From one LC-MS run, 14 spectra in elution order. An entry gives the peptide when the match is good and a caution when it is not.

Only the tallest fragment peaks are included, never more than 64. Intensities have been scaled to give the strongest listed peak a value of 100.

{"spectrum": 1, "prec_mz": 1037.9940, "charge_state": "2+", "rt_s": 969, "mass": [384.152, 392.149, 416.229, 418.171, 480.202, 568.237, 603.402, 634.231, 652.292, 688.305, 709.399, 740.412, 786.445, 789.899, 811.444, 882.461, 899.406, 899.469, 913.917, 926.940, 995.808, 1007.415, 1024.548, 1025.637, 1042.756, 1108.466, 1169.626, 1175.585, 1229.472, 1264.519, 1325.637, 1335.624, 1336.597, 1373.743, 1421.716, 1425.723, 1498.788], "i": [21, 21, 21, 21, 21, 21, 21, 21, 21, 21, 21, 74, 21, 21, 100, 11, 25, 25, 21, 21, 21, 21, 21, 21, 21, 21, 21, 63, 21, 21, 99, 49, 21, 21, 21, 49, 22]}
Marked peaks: {"416.229": "y4", "480.202": "b5", "740.412": "y7", "811.444": "y8", "1024.548": "y11", "1108.466": "b12", "1325.637": "y14"}
Leading candidate: YGTSAGNVGDEGGVAPNIGSPR
Confidence: 0.90
Modifications: none | Error: +0.9 ppm

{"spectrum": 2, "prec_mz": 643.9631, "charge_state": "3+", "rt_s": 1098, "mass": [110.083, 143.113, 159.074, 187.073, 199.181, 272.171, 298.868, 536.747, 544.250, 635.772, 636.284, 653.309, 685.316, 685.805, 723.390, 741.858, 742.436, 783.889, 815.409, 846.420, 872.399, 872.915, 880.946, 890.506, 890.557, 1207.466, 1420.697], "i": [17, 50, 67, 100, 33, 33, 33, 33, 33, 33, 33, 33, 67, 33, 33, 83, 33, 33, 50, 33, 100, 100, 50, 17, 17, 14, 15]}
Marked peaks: {"187.073": "b2", "685.316": "y11^2", "741.858": "y12^2"}
Leading candidate: GEGGFLVNSEGERFM(ox)ER
Confidence: 0.90
Modifications: oxidation on M15 | Error: -0.6 ppm

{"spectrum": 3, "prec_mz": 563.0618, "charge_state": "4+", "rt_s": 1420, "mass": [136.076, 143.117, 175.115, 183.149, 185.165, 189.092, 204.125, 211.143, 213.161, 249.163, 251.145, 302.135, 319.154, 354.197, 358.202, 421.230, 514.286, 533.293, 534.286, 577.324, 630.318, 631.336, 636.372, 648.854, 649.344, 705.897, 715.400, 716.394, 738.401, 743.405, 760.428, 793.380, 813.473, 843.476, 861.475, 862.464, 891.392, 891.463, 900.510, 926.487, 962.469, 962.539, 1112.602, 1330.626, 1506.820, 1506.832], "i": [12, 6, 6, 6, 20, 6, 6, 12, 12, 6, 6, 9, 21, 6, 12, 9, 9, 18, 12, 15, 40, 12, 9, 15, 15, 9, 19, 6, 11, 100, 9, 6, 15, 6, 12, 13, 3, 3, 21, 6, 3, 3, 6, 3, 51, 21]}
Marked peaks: {"302.135": "y3-NH3", "533.293": "y5", "630.318": "b6", "648.854": "y13^2", "738.401": "b14^2", "743.405": "b7", "861.475": "y9", "1506.832": "y15"}
Leading candidate: STDRLGLPIGQHISIGATIDGK
Confidence: 0.90
Modifications: none | Error: +0.2 ppm

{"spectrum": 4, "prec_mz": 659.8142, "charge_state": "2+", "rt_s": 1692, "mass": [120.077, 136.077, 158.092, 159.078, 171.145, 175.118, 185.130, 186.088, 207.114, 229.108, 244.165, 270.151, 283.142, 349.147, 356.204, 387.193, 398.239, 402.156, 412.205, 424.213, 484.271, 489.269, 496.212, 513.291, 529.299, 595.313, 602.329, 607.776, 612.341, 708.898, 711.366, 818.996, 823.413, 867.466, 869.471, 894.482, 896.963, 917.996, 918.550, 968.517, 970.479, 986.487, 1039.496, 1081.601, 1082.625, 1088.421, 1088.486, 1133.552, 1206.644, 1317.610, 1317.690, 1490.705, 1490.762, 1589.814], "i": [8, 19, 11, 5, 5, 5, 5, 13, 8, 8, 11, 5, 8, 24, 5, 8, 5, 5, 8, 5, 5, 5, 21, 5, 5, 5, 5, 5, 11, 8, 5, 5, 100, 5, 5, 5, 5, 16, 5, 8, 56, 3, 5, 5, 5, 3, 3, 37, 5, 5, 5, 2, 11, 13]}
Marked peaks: {"120.077": "imm(F)", "136.077": "imm(Y)", "158.092": "a2", "175.118": "y1", "186.088": "b2", "349.147": "b3", "412.205": "y7^2", "496.212": "b4", "595.313": "y5", "823.413": "y7", "970.479": "y8", "1133.552": "y9"}
Leading candidate: NAYFPMFVSSR
Confidence: 0.99
Modifications: none | Error: -2.8 ppm

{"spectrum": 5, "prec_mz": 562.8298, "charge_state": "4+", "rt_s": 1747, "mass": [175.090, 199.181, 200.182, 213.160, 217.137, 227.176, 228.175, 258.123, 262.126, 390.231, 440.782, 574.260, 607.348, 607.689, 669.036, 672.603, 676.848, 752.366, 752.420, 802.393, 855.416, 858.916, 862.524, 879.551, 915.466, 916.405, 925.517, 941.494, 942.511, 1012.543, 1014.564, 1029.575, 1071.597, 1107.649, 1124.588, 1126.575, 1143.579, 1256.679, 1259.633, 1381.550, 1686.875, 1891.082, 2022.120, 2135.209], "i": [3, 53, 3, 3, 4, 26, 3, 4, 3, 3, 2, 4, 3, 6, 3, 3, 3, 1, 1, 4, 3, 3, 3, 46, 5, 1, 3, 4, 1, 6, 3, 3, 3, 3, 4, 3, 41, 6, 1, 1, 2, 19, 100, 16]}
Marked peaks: {"199.181": "a2", "200.182": "a2 isotope", "227.176": "b2", "607.348": "y16^3", "862.524": "y8-NH3", "879.551": "y8", "1107.649": "y10", "1891.082": "y17", "2022.120": "y18", "2135.209": "y19"}
Leading candidate: IIMATNRLDILDPALLRPGR
Confidence: 0.90
Modifications: none | Error: +0.7 ppm

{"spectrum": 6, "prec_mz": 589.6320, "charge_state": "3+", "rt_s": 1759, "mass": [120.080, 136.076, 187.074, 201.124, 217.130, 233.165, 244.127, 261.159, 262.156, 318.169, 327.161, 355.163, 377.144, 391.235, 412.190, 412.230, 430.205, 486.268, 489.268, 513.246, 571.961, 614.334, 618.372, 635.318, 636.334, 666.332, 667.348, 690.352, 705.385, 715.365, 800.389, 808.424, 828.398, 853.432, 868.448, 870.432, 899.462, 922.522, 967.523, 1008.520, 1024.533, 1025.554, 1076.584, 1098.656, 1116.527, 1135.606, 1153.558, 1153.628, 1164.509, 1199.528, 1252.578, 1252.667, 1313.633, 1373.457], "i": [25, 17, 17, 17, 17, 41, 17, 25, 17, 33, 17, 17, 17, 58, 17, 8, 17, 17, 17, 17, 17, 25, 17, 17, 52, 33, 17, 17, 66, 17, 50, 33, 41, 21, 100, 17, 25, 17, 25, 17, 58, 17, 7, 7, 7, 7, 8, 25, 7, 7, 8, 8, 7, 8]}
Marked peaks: {"120.080": "imm(F)", "244.127": "b3", "327.161": "b4-H2O", "489.268": "y4", "636.334": "y5", "690.352": "y6-NH3", "808.424": "y7", "1008.520": "y9"}
Leading candidate: SGVTVADESLTAFNDLK
Confidence: 0.90
Modifications: none | Error: +0.4 ppm

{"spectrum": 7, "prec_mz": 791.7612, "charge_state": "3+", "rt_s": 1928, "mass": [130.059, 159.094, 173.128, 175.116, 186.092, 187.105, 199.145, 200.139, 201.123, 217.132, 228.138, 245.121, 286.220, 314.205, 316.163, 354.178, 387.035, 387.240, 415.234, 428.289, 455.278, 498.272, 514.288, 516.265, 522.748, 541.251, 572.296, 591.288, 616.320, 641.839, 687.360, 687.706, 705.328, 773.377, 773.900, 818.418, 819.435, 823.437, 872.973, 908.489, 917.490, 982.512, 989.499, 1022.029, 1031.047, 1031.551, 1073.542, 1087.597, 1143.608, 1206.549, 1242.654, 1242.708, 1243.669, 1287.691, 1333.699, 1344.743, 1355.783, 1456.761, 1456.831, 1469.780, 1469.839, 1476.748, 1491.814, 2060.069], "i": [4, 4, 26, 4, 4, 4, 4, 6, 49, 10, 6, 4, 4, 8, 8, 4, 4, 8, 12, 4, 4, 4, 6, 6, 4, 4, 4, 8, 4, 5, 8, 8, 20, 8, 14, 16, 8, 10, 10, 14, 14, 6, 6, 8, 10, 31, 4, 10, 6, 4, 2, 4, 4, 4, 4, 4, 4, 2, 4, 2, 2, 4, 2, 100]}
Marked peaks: {"173.128": "a2", "175.116": "y1", "199.145": "int VV", "201.123": "b2", "314.205": "b3", "316.163": "int PFA", "415.234": "int PFAV", "516.265": "y4-H2O", "591.288": "y5", "687.360": "y19^3", "705.328": "y6", "773.900": "y14^2", "818.418": "y7", "823.437": "y15^2", "872.973": "y16^2", "908.489": "y17^2", "917.490": "y8", "1022.029": "y19-NH3^2", "1143.608": "y21^2", "1287.691": "y11", "1456.831": "b14", "2060.069": "y19"}
Leading candidate: SLIPFAVVGSDKEIVINGEMVR
Confidence: 0.90
Modifications: none | Error: -6.6 ppm

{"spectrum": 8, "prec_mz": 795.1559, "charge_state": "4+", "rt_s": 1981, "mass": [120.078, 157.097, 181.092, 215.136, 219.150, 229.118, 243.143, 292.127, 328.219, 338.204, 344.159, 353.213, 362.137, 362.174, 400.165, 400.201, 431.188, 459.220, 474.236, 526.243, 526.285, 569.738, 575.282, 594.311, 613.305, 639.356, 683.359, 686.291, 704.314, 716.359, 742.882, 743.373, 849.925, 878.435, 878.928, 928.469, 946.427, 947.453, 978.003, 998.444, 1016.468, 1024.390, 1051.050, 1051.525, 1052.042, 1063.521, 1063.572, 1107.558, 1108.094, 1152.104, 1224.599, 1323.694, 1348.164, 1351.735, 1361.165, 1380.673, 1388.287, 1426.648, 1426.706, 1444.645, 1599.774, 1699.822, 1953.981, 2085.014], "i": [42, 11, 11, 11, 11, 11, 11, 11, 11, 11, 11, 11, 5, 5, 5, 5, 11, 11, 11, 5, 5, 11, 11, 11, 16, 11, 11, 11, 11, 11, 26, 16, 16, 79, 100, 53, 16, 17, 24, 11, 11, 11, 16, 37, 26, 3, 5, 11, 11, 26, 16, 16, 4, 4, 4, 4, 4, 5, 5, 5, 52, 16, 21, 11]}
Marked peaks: {"120.078": "imm(F)", "215.136": "a2", "328.219": "a3", "338.204": "b3-H2O", "344.159": "int SQQ", "431.188": "int SSQQ", "742.882": "y12^2", "849.925": "y14^2", "878.435": "y15^2", "947.453": "b8-NH3", "1051.050": "y18^2", "1107.558": "y19^2", "1224.599": "b10", "1323.694": "b11", "1599.774": "y13", "1953.981": "y17"}
Leading candidate: ELLETYQSIFVVGVDNVSSQQMHEIRR
Confidence: 0.90
Modifications: none | Error: +0.6 ppm

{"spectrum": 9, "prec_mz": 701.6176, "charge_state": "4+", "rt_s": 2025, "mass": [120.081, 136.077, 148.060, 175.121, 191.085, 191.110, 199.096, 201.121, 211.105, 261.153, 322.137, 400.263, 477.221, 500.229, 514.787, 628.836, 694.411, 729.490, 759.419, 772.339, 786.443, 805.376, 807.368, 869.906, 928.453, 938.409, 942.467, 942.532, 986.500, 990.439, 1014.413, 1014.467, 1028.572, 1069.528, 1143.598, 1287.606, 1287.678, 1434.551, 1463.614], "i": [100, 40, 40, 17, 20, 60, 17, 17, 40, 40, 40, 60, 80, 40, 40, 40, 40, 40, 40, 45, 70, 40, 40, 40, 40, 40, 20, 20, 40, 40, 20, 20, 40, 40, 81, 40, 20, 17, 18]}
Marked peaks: {"120.081": "imm(F)", "175.121": "y1", "400.263": "y3", "514.787": "y9^2", "628.836": "y11^2", "786.443": "y7", "805.376": "b7", "990.439": "b9", "1028.572": "y9", "1143.598": "y10", "1287.606": "b12"}
Leading candidate: AFEEAEKNAPSIIFIDEIDSIAPKR
Confidence: 0.90
Modifications: none | Error: -1.0 ppm

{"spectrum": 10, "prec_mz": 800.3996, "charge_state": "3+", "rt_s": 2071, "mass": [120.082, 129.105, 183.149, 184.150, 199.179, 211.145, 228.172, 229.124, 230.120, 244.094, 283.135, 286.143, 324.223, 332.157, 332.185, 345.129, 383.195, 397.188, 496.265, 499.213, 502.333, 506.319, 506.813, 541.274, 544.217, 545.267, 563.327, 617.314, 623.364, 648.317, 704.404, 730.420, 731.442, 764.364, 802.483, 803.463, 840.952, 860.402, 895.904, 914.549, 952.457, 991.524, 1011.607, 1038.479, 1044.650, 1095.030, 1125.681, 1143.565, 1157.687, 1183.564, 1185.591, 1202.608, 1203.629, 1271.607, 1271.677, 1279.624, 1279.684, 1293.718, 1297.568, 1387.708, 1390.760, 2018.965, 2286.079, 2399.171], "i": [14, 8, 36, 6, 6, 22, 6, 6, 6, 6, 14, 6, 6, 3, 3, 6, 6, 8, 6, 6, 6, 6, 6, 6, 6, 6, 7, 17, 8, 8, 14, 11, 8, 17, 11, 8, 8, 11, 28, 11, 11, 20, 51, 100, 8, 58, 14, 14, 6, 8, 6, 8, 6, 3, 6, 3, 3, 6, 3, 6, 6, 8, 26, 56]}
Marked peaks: {"120.082": "imm(F)", "183.149": "a2", "211.145": "b2", "324.223": "b3", "383.195": "int PIGD", "860.402": "y14^2", "895.904": "y15^2", "952.457": "y16^2", "1038.479": "y18^2", "1095.030": "y19^2", "1143.565": "y20^2", "1202.608": "b11-NH3", "1387.708": "b13-H2O", "2018.965": "y17", "2286.079": "y20", "2399.171": "parent"}
Leading candidate: LPIGDLATQYFADRDIFC(cam)AGR
Confidence: 0.90
Modifications: carbamidomethylation on C18 | Error: +1.3 ppm

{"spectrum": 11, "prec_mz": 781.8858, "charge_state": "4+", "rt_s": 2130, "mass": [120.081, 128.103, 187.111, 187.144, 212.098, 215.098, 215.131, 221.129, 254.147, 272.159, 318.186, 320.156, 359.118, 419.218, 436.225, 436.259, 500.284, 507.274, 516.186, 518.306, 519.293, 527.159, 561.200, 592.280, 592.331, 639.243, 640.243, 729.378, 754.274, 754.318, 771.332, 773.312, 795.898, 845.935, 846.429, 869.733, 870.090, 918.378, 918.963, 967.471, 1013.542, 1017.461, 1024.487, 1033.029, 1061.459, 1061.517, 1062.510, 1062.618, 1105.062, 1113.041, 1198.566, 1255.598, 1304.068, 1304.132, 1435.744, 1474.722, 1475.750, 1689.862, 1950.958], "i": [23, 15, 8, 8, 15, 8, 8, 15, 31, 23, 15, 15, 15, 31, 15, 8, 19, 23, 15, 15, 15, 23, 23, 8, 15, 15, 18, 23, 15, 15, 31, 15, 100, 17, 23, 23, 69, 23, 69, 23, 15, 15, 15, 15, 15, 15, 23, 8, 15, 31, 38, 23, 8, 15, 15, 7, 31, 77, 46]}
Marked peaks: {"120.081": "imm(F)", "254.147": "b3-H2O", "272.159": "b3", "359.118": "int DEN", "500.284": "b5-H2O", "518.306": "b5", "592.331": "y5", "729.378": "y13-H2O^2", "795.898": "y14^2", "869.733": "y23^3", "918.963": "y16^2", "967.471": "y17-NH3^2", "1061.459": "b10", "1198.566": "y21^2", "1255.598": "y22^2", "1304.132": "y23^2", "1475.750": "y13", "1689.862": "y15", "1950.958": "y17"}
Leading candidate: VTAFVPNDGC(cam)LNFVDENDEVLLAGFGRR
Confidence: 0.90
Modifications: carbamidomethylation on C10 | Error: +1.8 ppm

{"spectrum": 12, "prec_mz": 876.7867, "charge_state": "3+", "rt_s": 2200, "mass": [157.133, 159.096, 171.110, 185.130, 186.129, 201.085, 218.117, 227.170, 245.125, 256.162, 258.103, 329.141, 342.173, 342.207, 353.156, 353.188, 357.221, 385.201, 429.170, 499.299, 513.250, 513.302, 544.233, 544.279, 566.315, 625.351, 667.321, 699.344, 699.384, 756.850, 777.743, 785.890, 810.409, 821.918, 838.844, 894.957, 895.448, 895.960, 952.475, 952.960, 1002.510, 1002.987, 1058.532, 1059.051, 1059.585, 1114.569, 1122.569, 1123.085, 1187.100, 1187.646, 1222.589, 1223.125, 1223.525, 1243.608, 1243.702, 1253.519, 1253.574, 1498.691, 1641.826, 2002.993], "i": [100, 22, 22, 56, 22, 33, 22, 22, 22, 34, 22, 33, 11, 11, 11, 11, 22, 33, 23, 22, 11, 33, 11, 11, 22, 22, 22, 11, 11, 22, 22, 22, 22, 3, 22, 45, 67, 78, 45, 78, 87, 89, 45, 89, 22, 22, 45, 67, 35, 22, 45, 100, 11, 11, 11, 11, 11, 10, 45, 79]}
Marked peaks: {"157.133": "a2", "185.130": "b2", "256.162": "b3", "353.188": "y6-H2O^2", "385.201": "b4", "785.890": "y13^2", "810.409": "y7", "894.957": "y15^2", "952.475": "y16^2", "1058.532": "b10", "1122.569": "y19^2", "1187.100": "y20^2", "1641.826": "y14", "2002.993": "y17"}
Leading candidate: ALAEQIVDFAAYREQLSNYLSAR
Confidence: 0.90
Modifications: none | Error: +1.5 ppm

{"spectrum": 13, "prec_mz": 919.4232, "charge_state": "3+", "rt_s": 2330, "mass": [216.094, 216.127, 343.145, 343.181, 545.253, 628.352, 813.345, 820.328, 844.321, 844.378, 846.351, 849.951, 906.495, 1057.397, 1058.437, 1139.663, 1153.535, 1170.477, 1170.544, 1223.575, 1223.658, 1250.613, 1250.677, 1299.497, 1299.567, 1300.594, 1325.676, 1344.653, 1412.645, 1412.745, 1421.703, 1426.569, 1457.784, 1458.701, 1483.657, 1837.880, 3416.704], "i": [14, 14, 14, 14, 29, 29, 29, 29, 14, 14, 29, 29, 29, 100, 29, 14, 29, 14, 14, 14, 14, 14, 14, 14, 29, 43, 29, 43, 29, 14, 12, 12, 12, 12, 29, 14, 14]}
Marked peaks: {"813.345": "y7", "1057.397": "y9", "1170.477": "y10", "1344.653": "b13", "1412.645": "y12", "1483.657": "y13"}
Leading candidate: DKIEAALSDAMQALEIEDSSADDYR
Confidence: 0.60

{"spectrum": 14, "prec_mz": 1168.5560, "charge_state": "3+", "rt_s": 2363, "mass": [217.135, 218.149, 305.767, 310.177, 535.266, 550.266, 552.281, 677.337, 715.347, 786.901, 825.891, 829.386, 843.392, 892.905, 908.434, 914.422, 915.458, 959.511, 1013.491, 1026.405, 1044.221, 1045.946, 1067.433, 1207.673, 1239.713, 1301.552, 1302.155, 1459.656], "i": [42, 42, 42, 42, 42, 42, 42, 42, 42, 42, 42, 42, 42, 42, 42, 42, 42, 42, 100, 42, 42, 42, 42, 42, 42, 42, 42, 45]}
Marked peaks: {"310.177": "y2", "552.281": "y5", "715.347": "y6", "843.392": "y7", "892.905": "b17^2", "914.422": "y8", "1013.491": "y9", "1459.656": "y13"}
Leading candidate: DALNSAIAEELDRDDGVFLMGEEVAQYNGAYK
Confidence: 0.90
Modifications: none | Error: +7.5 ppm

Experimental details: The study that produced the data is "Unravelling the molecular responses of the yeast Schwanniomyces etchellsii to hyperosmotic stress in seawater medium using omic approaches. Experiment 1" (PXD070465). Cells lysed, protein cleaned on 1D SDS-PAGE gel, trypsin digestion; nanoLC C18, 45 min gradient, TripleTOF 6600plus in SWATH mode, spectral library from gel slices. The proteins had been digested by trypsin. MS instrument: TripleTOF 6600+.